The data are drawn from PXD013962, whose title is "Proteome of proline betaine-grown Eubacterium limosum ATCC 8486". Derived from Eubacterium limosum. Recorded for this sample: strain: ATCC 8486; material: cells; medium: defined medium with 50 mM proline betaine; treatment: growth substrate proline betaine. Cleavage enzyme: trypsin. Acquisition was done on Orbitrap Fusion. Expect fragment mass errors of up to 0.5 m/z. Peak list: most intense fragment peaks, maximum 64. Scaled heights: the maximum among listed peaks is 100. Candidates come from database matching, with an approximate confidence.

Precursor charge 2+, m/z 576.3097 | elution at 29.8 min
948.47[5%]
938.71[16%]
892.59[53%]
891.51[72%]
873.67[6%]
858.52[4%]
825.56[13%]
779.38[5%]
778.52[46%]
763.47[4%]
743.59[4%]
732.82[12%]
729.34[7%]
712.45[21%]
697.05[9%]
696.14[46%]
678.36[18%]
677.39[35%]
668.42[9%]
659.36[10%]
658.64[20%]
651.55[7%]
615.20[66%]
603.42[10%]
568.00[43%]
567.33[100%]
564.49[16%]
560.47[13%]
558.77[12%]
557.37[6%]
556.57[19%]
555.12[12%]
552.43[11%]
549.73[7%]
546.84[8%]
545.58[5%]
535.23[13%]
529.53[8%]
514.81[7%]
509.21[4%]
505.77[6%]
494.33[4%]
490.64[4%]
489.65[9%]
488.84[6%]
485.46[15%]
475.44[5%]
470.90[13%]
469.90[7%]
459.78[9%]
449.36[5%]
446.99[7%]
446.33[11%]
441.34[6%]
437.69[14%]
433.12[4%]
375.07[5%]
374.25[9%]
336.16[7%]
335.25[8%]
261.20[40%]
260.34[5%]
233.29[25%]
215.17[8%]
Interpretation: LFLTVENMGK
Confidence: secure, 98%
Next best: none
Molecular formula: C52H86N12O15S; Calculated mass: 1150.6056 Da; Precursor mass error: -0.7 ppm; Intensity explained: 44%; Cleavages seen: 6 of 9; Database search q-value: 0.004; Source protein: Phenylalanine--tRNA ligase beta subunit (pheT, A0AAC9W4F7); Residues: 440-449; Taxon: Eubacterium limosum; Residues whose order the peaks leave open: L1-F2, V5-E6, G9-K10
Fragment annotation: 233.29 [a2] | 261.20 [b2] | 335.25 [y3] | 374.25 [b3] | 446.33 [y8²⁺] | 449.36 [y4] | 475.44 [b4] | 567.33 [precursor-H2O²⁺] | 659.36 [y6-H2O] | 677.39 [y6] | 678.36 [y6 13C] | 778.52 [y7] | 779.38 [y7 13C] | 891.51 [y8] | 892.59 [y8 13C] | 948.47 [b8]